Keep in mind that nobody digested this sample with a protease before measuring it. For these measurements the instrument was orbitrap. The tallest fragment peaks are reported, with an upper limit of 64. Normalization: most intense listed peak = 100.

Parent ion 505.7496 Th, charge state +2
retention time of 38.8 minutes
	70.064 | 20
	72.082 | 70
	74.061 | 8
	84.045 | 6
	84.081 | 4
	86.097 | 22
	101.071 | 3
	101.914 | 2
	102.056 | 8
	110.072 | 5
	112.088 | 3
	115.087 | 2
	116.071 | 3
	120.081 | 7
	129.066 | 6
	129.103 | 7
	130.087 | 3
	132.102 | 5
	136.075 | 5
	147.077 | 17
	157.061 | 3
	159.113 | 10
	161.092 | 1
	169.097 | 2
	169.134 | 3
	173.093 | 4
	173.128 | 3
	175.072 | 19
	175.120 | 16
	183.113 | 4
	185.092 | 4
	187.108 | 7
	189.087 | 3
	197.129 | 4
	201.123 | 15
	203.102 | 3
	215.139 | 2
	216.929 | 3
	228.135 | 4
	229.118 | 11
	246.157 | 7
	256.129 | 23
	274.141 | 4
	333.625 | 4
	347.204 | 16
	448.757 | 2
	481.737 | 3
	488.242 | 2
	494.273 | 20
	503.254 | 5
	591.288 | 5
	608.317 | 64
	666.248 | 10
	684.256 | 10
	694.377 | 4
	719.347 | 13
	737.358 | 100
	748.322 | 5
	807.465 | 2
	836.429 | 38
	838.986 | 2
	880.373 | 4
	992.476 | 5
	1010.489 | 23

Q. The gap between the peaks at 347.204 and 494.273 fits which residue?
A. A residue mass of 147.068, that of phenylalanine (F), matches the observed gap of 147.069.

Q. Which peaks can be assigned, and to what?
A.
y1	175.120
y2	246.157
y3	347.204
y4	494.273
y5	608.317
y6	737.358
y7	836.429
b2	175.072
b3	274.141
y5-NH3	591.288
y6-H2O	719.347
b2-H2O	157.061
b3-H2O	256.129
b7-NH3	748.322
a2	147.077
prec	1010.489
SV-CO internal	159.113
SV-H2O internal	169.097
TA internal	173.093
SV internal	187.108
VE-CO internal	201.123
VE internal	229.118
V immonium	72.082
T immonium	74.061
E-H2O immonium	84.045
E immonium	102.056
R-NH3 immonium	112.088
F immonium	120.081

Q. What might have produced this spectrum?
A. SSVENFTAR (0.99)

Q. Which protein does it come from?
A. Forkhead box protein D1 (FOXD1, Q16676), residues 453 to 461.